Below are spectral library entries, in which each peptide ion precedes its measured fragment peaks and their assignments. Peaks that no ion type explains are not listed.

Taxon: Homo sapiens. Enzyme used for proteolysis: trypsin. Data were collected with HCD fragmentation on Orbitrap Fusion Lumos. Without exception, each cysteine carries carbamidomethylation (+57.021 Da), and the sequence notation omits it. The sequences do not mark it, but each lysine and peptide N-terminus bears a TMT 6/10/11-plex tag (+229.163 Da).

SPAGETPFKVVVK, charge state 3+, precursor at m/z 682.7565
<pre>
120.081  151 (imm F)
230.170  999 (tag ion)
289.207  93 (a(1))
317.202  169 (b(1))
376.277  352 (y(1))
475.347  116 (y(2))
574.413  115 (y(3))
637.937  196 (y(7)²⁺)
676.756  119 (prec-H2O³⁺)
687.398  157 (b(9)²⁺)
688.458  87 (y(8)²⁺)
786.468  148 (b(11)²⁺)
865.532  287 (y(12)²⁺)
</pre>
Estimated probability: 99%